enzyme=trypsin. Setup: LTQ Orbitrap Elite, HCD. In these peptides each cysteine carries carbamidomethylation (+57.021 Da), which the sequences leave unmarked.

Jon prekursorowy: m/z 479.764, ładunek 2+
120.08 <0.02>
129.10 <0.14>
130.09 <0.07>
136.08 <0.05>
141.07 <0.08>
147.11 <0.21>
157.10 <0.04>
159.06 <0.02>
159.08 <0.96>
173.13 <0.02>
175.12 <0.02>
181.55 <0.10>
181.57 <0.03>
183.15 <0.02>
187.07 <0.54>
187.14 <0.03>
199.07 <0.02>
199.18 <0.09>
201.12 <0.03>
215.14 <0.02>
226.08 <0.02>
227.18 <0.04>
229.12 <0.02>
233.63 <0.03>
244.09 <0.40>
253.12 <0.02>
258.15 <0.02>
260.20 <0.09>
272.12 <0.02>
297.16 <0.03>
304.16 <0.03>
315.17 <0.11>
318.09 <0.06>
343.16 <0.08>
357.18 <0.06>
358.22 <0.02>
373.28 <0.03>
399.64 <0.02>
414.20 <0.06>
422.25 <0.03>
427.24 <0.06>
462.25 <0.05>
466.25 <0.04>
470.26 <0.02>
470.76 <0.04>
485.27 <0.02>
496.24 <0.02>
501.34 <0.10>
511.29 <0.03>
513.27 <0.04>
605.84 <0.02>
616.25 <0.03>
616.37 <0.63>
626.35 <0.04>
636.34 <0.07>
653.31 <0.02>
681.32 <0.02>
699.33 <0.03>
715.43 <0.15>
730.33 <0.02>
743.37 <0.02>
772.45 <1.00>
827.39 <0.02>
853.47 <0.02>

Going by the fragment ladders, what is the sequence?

The precursor has m/z 479.764 and charge 2+, which gives a neutral mass of 957.513 Da.

y series, C-terminal residue first, counted from water plus a proton (19.018):
y1 147.11: +128.09 = K
y2 260.20: +113.09 = L/I
y3 373.28: +113.08 = L/I
y4 501.34: +128.06 = Q
y5 616.37: +115.03 = D
y6 715.43: +99.06 = V
y7 772.45: +57.02 = G
What is left from the last y ion to MH+: 186.07 = perhaps W, or A + D, or E + G (order unknown)

b-ion ladder, read starting at the N-terminus, from a single proton (1.007):
b ion 187.07: +186.06 = perhaps W, or A + D, or E + G (order unknown)
b ion 244.09: +57.02 = G
b ion 343.16: +99.07 = V
b ion 699.33: +356.17 = a stretch that the mass alone does not identify
From: last b ion; to: whole peptide (MH+ - H2O); difference: 241.18 = perhaps K + L/I (order unknown)

Sequence with mass gaps: <186.06>GVDQLLK. Any L could be I.

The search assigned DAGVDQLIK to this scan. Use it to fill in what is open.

Gap 186.06 -> DA (186.064)
Whole peptide: calculated 957.513 Da, measured 957.513.

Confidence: high
Annotation:
m/z 129.10: y1-H2O
m/z 130.09: y1-NH3
m/z 147.11: y1
m/z 157.10: internal-GV
m/z 159.08: a2
m/z 187.07: b2
m/z 199.18: internal-LI-CO
m/z 226.08: b3-H2O
m/z 227.18: internal-LI
m/z 244.09: b3
m/z 260.20: y2
m/z 272.12: internal-GVD
m/z 315.17: a4
m/z 343.16: b4
m/z 357.18: internal-DQL
m/z 358.22: y6 2+
m/z 373.28: y3
m/z 422.25: y8 2+
m/z 470.26: internal-DQLI
m/z 470.76: p-H2O 2+
m/z 501.34: y4
m/z 616.37: y5
m/z 681.32: b7-H2O
m/z 699.33: b7
m/z 715.43: y6
m/z 772.45: y7